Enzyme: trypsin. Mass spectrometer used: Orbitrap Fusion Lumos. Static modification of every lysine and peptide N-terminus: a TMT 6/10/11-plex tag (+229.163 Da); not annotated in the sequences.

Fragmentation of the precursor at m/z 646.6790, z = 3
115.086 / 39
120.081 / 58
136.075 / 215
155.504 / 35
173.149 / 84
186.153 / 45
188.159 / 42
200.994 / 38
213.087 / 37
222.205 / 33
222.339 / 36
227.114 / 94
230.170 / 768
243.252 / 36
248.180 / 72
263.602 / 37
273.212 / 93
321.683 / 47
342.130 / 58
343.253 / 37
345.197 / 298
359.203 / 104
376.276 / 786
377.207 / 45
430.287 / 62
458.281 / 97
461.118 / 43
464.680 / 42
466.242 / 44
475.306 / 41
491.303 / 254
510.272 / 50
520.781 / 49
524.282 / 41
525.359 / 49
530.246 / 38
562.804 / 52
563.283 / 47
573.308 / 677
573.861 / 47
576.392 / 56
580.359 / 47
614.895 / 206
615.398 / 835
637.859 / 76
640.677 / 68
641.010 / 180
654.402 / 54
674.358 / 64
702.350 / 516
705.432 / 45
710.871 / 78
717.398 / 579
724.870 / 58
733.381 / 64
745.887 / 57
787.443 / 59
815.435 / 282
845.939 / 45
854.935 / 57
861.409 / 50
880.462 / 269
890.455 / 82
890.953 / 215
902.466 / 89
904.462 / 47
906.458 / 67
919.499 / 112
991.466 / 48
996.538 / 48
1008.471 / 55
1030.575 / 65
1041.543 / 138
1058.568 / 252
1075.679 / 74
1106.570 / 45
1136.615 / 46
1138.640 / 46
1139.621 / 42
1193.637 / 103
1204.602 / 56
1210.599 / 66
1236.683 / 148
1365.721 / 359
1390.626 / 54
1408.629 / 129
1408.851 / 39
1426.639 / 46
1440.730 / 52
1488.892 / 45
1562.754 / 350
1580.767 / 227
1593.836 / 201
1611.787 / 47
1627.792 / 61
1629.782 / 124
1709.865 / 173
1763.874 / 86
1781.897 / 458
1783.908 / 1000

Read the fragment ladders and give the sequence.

In neutral form, the 3+ precursor at m/z 646.6790 has a mass of 1937.015 Da.

From the C-terminus, the y series, with water plus one proton (19.018) as its origin:
y1 376.276: +357.258 = K(+229.16)
y2 491.303: +115.027 = D
y4 717.398: +226.095 = a gap, perhaps E + P
y5 880.462: +163.064 = Y
y? 1236.683: +356.221 = an unread stretch
y? 1365.721: +129.038 = E
y? 1593.836: +228.115 = a gap, perhaps D + L/I, or E + V
Interval from the last y ion to the full peptide (MH+): 344.19 = D with the terminal +229.16

From a start of one proton (1.007), the b ions read from the N-terminal end:
b1 345.197: +344.190 = D with the terminal +229.16
b2 458.281: +113.084 = L/I
b3 573.308: +115.027 = D
b4 702.350: +129.042 = E
b5 815.435: +113.085 = L/I
b6 902.466: +87.031 = S
b7 1058.568: +156.102 = R
b? 1562.754: +504.186 = an unread stretch
End of the b ladder to MH+ - H2O: 357.26 = K(+229.16)

What the steps support is DLDELSRY{226.095}DK; they leave the rest open. I and L are not distinguished.

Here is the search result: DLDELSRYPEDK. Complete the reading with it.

PE weighs 226.095, for the gap of 226.095.
Calculated mass 1937.015 Da; observed 1937.015 Da.

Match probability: 0.99
Ion assignments: 136.075 imm(Y) | 230.170 tag ion | 342.130 internal PED | 345.197 b1 | 359.203 y4++ | 376.276 y1 | 430.287 a2 | 458.281 b2 | 491.303 y2 | 510.272 y6-NH3++ | 520.781 b7-H2O++ | 573.308 b3 | 640.677 prec-H2O+++ | 674.358 y9-H2O++ | 702.350 b4 | 717.398 y4 | 787.443 a5 | 815.435 b5 | 880.462 y5 | 902.466 b6 | 1030.575 a7 | 1041.543 b7-NH3 | 1058.568 b7 | 1106.570 y7-NH3 | 1204.602 b8-NH3 | 1236.683 y8 | 1365.721 y9 | 1562.754 b11 | 1593.836 y11